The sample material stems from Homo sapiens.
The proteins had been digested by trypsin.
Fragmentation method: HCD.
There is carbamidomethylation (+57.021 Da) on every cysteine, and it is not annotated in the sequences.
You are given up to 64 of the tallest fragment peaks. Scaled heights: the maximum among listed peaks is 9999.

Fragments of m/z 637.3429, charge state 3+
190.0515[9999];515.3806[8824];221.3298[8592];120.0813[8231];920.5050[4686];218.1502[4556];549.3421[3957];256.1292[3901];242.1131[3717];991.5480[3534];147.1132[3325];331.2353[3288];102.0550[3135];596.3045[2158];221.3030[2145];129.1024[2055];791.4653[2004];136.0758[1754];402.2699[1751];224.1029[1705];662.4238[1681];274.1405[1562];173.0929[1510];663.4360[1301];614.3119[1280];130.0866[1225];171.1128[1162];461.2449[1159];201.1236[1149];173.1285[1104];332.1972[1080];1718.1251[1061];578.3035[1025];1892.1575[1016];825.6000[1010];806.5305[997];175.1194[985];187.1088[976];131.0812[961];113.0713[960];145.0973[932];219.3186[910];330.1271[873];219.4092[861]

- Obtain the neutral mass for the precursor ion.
  Computed: 1909.007 Da. Method: (m/z − 1.00728) × 3.

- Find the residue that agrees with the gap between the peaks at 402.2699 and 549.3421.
  Gap 147.0722: phenylalanine (F), residue mass 147.0684.

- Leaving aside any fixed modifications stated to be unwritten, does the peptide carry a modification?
  No reportable modification.

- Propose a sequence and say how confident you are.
  ASTVSSVVSTAEEIFAIAK
ID confidence: 99%
Other contenders: none found

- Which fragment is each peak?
  147.11 is y1+ +K, 218.15 is y2+ +A, 331.24 is y3+ +I, 402.27 is y4+ +A, 549.34 is y5+ +F, 662.42 is y6+ +I, 791.47 is y7+ +E, 920.51 is y8+ +E, 991.55 is y9+ +A, 129.10 is y1-H2O+, 130.09 is y1-NH3+, 201.12 is y2-NH3+, 242.11 is b3-H2O+, 614.31 is b7-H2O+, 131.08 is a2+, 145.10 is TA-CO internal, 173.09 is TA internal, 187.11 is VS internal, 256.13 is VSS-H2O internal, 274.14 is VSS internal, 330.13 is AEE internal, 332.20 is IFA internal, 102.06 is immonium E, 120.08 is immonium F

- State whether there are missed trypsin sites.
  None.